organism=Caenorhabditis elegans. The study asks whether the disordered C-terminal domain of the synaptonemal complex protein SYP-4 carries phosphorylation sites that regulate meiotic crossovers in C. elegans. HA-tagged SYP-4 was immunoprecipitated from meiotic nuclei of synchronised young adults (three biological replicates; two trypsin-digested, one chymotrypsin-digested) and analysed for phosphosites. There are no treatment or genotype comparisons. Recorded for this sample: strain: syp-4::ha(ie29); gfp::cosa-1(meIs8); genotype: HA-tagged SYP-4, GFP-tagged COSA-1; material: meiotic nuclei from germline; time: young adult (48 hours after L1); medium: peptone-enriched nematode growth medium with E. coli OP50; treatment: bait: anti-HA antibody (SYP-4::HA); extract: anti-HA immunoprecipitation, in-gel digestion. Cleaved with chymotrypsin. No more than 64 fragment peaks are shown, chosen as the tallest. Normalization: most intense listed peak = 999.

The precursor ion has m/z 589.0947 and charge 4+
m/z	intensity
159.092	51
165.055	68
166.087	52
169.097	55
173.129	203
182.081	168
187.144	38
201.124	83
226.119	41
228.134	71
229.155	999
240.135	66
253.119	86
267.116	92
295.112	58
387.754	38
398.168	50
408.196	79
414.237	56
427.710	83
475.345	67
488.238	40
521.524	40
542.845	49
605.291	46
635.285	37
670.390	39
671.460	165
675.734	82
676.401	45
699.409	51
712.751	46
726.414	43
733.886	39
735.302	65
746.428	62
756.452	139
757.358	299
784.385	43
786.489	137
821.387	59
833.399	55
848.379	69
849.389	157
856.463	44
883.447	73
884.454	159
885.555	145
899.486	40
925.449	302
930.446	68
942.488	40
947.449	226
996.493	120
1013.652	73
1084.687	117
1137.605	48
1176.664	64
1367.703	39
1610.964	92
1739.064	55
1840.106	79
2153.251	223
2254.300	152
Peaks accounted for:
173.13 a2
201.12 b2
240.14 b3-H2O
414.24 int AKVN[Deamidated]
542.85 y10 2+
671.46 y6
675.73 y19 3+
699.41 y20 3+
756.45 y14 2+
786.49 y7
885.56 y8
1013.65 y9
1084.69 y10
1610.96 y15
1739.06 y16
1840.11 y17
2153.25 y21
2254.30 y22
Putative peptide: VTGANATKVAEQVAKVN[Deamidated]GVKRVL, probability 99%
Modifications: deamidation on N17 | Elemental formula: C102H181N31O32 | Cleavages seen: 13 of 22 | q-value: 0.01 | Measured neutral mass: 2352.350 Da | Residues whose order the peaks leave open: N5-A6, A10-V13, G18-L23